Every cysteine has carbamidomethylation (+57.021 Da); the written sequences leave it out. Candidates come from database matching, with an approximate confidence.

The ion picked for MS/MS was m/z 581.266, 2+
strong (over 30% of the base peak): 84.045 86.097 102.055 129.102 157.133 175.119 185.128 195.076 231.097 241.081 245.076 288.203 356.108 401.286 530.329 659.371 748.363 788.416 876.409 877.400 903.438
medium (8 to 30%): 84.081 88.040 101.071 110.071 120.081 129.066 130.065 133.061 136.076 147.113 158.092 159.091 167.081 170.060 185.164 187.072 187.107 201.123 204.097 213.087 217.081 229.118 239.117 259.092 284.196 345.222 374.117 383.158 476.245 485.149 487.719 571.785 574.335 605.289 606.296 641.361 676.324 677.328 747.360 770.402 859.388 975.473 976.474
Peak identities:
86.10: imm L/I
175.12: y1
659.37: y5
903.44: y7
530.33: y4
241.08: b2-H2O
84.05: imm E-H2O
102.06: a1
288.20: y2
401.29: y3
231.10: a2
245.08: int(ED)
356.11: b3-H2O
788.42: y6
259.09: b2
770.40: y6-H2O
641.36: y5-H2O
88.04: imm D
217.08: int(ED-CO)
158.09: y1-NH3
374.12: b3
485.15: b4-H2O
Candidate: EEDEEELLR
Confidence: 99%
PTMs: none
Formula: C47H76N12O22
Monoisotopic mass: 1160.5197 Da
Matched intensity: 49%
From protein: Actin-binding LIM protein 1 (Ablim1, Q8K4G5)
Residues: 674-682
Residues whose order the peaks leave open: none
Looks chimeric with: ALVEAAEEATR/2 at m/z 580.30, with b2 185.13, b3 284.20, y4 476.25, y5 605.29, y6 676.32, y7 747.36, y8 876.41, y9 975.47

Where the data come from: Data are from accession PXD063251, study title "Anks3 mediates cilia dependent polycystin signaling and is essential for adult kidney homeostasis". The sample is from Mus musculus. Sample details: strain: Pkd1 flox/flox; Pax8rtTA; TetOCre; material: primary kidney cell culture; extract: anti-Anks3 immunoprecipitate, 75 kDa gel band. Enzyme used for proteolysis: trypsin. MS instrument: Q Exactive Plus.